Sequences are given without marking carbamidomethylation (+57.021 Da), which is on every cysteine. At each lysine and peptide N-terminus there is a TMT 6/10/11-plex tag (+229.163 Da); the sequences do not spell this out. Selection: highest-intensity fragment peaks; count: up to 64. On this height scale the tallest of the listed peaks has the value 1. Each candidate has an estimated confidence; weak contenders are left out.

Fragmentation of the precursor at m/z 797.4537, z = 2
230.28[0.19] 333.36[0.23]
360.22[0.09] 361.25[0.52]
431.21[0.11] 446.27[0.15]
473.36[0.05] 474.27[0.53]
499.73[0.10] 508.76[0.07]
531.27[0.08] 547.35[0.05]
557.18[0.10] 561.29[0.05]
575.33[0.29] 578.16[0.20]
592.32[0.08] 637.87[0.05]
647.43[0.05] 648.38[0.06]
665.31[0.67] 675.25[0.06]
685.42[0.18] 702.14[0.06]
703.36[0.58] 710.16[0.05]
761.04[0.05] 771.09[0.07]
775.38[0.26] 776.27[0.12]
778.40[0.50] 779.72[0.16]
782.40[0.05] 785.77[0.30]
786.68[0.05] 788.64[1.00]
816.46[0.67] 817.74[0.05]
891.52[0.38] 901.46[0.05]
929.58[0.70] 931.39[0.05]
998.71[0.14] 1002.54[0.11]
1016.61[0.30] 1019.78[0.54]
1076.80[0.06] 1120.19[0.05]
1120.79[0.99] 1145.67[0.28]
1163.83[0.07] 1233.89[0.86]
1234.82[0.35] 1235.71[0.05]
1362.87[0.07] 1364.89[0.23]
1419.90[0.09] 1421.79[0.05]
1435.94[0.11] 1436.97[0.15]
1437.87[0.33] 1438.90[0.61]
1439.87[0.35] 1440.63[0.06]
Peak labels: 360.22 (y3); 431.21 (y4); 578.16 (y5); 665.31 (y6); 778.40 (y7); 891.52 (y8); 1120.79 (y10); 1233.89 (y11); 361.25 (b1); 474.27 (b2); 575.33 (b3); 703.36 (b4); 816.46 (b5); 929.58 (b6); 1016.61 (b7); 1163.83 (b8); 1362.87 (b10); 1419.90 (b11); 561.29 (y5-NH3); 647.43 (y6-H2O); 648.38 (y6-NH3); 1002.54 (y9-NH3); 685.42 (b4-H2O); 998.71 (b7-H2O); 1145.67 (b8-H2O); 446.27 (a2); 547.35 (a3); 333.36 (y6 2+ or a1); 788.64 (precursor-H2O 2+); 1234.82 (y11 isotope)
Candidates:
1) MLTQLISFAQGR: 0.99
Chemical formula: C68[13C]4H121N18[15N]O19S | Calculated mass: 1592.8911 Da | Precursor mass error: +1.1 ppm | Bond coverage: 11 of 11 | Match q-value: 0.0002 | Source protein: methionine--tRNA ligase (PAPYR_783, A0ABQ8UUG6) | Residues: 915-926 | Order not fixed by the main ion series: none

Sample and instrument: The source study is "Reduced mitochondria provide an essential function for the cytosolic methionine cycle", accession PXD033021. The sample comes from Paratrimastix pyriformis. Experimental condition: material: cells; tmt channels: differential centrifugation subcellular fractions (LOPIT). The digestion used trypsin. The spectra come from Orbitrap Fusion, and fragmentation was by CID. Low-resolution MS/MS; allow 0.5 m/z on fragment masses.